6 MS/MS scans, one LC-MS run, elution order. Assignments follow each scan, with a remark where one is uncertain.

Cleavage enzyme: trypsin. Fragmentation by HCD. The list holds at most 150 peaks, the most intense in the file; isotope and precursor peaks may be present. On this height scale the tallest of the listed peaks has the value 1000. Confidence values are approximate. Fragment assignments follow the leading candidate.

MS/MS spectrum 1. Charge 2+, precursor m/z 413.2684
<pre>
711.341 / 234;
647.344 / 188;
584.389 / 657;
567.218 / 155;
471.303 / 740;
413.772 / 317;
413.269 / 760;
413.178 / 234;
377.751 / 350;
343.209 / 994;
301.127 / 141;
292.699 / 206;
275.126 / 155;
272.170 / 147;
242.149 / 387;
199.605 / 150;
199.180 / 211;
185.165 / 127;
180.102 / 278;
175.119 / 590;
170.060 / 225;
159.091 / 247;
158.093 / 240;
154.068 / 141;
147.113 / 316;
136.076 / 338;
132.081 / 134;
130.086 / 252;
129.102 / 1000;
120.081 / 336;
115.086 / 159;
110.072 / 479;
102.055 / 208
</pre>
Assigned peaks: no ion series assigned
Match: no reliable match

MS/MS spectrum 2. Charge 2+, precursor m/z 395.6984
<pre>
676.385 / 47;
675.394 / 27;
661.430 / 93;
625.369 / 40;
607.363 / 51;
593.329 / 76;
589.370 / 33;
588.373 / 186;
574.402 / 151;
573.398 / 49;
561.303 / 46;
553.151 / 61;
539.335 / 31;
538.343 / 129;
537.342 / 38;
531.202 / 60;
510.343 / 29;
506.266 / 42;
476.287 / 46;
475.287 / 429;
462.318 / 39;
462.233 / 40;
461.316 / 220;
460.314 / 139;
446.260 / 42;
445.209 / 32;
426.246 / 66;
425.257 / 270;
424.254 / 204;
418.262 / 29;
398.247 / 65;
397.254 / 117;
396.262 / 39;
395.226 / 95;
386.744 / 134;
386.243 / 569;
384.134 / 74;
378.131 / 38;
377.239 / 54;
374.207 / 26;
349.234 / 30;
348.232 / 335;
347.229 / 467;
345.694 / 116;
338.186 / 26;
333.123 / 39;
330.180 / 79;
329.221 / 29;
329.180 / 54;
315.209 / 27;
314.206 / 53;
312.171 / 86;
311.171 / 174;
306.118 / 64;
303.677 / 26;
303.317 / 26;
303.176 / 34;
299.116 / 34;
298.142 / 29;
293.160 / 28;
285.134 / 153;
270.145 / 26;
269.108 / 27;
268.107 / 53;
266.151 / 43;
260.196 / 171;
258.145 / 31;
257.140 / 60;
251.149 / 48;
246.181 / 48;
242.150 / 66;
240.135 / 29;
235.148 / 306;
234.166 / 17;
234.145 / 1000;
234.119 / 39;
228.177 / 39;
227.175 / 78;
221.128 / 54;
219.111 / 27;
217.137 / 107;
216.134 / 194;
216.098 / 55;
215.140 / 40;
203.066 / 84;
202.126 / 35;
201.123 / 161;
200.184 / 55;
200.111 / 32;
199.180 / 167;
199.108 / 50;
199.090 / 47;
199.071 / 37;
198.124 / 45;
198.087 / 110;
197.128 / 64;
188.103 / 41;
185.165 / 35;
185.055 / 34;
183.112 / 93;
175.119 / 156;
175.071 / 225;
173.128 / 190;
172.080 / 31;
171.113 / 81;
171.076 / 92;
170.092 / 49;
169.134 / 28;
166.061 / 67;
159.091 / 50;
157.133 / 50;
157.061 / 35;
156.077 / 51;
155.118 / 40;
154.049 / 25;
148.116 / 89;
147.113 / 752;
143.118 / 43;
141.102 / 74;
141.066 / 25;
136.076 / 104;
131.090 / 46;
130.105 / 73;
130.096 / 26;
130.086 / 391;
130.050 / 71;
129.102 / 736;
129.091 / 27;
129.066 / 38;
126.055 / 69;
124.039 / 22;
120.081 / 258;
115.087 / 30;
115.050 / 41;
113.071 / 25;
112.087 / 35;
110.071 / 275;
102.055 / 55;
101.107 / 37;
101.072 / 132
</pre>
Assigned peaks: no ion series assigned
Match: not identified

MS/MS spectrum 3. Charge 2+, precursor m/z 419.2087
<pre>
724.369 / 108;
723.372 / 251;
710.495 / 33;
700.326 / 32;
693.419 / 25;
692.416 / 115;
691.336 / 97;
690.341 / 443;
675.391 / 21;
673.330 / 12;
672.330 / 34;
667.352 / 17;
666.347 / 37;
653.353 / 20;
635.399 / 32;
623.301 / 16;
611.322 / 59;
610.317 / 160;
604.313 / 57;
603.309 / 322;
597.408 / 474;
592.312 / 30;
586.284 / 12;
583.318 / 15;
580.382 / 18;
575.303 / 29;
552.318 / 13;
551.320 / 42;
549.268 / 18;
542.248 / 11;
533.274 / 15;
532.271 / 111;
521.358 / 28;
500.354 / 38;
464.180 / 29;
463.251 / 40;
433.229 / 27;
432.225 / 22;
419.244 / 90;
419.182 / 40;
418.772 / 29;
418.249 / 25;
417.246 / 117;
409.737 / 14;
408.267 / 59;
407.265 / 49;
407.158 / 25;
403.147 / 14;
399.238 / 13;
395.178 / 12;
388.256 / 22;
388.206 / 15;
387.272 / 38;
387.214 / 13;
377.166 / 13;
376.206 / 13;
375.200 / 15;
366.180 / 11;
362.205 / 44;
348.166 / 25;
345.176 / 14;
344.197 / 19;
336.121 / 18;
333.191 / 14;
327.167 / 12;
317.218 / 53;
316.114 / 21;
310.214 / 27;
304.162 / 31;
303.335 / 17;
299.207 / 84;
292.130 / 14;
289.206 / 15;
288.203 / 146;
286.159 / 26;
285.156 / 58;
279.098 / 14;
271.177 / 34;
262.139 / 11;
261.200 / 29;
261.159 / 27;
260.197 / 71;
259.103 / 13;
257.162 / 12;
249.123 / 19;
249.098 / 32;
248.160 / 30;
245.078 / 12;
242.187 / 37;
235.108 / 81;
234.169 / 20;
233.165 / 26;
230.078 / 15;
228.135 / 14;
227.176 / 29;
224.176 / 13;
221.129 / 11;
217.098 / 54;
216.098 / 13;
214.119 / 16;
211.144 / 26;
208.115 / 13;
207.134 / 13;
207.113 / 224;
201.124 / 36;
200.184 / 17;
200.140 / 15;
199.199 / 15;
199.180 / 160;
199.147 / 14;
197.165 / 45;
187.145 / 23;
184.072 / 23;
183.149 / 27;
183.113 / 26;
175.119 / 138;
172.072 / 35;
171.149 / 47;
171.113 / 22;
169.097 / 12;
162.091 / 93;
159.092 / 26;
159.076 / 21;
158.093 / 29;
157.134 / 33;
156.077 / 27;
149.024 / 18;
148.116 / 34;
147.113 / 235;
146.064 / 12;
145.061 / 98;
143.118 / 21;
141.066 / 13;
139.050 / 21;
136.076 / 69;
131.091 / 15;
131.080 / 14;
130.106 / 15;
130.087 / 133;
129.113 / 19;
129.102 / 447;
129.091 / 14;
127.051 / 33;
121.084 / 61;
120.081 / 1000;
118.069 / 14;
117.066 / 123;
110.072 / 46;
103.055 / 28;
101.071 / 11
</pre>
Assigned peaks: y(1) 175.119 | y(2) 288.203 | y(3) 417.246 | y(4) 532.271 | y(5) 603.309 | y(6) 690.341 | b(2) 235.108 | y(1)-NH3 158.093 | y(2)-NH3 271.177 | y(3)-H2O 399.238 | y(5)-NH3 586.284 | y(6)-H2O 672.330 | b(2)-H2O 217.098 | a(2) 207.113 | int. ADE 316.114 | int. SADE 403.147 | F immonium 120.081 | R immonium 129.113 | F immonium isotope 121.084 | a(2) isotope 208.115 | y(2) isotope 289.206 | y(3) isotope 418.249 | y(4) isotope 533.274 | y(5) isotope 604.313 | y(6)-H2O isotope 673.330
Match: FSADELR, fairly confident
Monoisotopic mass: 836.4028 Da | Mass error: +0.0 ppm | Stretches of unproven order: none

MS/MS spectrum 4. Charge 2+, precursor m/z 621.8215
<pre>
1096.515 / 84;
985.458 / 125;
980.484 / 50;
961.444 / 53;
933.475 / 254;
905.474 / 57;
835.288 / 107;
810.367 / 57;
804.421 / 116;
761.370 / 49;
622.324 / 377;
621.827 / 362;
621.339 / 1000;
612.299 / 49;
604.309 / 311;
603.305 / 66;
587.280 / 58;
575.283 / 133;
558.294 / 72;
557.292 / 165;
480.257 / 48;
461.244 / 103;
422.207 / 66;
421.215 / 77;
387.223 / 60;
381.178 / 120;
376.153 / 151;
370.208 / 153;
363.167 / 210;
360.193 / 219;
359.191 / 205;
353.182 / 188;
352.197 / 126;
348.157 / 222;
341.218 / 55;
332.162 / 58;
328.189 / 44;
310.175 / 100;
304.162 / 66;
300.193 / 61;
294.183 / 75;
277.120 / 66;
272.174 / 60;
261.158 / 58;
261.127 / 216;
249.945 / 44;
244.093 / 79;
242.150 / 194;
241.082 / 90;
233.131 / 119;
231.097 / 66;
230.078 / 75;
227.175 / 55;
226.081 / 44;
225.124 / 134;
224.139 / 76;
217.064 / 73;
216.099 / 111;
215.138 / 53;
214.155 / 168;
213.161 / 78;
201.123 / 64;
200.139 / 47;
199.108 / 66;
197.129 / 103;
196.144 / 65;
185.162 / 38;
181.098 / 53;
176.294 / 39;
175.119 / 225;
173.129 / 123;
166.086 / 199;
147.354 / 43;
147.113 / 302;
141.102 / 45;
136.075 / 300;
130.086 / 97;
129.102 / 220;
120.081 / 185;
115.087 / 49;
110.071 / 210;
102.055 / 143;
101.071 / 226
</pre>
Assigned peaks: no ion series assigned
Match: unidentified

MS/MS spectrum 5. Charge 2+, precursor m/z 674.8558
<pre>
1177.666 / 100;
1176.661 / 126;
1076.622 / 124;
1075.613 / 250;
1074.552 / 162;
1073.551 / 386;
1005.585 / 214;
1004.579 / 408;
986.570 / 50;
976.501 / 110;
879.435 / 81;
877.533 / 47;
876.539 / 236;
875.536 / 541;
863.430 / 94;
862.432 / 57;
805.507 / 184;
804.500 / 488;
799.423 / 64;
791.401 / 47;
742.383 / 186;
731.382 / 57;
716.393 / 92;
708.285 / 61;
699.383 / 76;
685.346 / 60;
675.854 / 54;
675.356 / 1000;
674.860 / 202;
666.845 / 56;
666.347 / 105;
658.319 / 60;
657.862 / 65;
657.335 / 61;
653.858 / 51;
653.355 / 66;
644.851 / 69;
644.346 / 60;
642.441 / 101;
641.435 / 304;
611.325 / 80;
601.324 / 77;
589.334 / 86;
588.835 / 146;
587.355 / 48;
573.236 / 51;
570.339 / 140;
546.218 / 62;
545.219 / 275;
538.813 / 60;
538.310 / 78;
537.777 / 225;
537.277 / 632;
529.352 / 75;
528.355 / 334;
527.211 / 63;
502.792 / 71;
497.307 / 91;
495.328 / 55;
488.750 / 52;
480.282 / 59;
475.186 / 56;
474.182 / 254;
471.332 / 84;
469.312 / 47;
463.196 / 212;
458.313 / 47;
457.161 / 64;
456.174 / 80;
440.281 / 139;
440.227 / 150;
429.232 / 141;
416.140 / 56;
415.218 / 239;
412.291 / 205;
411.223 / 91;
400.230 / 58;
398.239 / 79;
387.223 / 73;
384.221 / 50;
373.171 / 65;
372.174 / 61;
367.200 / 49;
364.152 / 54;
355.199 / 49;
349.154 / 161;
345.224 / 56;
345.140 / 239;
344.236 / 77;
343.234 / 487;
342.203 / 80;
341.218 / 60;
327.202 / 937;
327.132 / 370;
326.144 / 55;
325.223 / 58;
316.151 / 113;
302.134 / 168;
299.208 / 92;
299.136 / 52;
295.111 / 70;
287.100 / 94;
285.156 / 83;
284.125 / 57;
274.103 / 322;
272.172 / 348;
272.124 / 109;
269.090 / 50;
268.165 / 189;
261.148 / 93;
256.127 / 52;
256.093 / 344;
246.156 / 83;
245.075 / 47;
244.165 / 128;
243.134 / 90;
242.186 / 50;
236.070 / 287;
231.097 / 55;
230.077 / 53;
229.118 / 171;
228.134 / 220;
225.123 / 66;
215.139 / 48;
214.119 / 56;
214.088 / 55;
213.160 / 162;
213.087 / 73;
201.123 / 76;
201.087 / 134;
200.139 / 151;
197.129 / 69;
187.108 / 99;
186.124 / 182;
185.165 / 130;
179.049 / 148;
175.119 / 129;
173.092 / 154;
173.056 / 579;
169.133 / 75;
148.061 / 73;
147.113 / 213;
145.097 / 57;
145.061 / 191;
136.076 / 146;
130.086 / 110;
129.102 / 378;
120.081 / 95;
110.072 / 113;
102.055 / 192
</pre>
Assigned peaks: no ion series assigned
Match: unassigned
Part of the spectrum fits: DGNEFM[+15.9949]LKPPHGDGLPQR (3+), giving b(2) 173.056 | y(1) 175.119 | b(3) 287.100 | y(3) 400.230 | b(4) 416.140 | y(5) 570.339 | y(7) 742.383 | y(9) 976.501 | y(10) 1073.551

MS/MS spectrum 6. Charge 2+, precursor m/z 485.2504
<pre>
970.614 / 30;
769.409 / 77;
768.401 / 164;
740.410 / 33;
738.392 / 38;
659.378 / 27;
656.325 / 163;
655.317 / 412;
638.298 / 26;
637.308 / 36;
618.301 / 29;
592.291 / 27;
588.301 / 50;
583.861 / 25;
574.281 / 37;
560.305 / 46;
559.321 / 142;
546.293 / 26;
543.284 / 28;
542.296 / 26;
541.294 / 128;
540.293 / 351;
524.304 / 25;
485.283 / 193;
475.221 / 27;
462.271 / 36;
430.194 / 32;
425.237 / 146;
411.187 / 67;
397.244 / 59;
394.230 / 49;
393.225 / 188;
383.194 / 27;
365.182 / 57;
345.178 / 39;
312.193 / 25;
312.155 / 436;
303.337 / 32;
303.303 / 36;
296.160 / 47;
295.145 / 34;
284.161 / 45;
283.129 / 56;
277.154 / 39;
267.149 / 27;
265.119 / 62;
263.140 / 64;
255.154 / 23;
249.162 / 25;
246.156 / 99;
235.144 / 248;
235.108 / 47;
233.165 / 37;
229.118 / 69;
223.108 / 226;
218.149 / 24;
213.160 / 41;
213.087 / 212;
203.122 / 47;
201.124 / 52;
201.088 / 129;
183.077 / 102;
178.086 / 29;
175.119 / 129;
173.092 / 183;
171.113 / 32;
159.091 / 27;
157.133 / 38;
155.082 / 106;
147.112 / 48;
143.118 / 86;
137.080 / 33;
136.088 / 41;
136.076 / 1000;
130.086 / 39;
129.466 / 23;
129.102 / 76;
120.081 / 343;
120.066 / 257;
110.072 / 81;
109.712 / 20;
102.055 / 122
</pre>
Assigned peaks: no ion series assigned
Match: no reliable match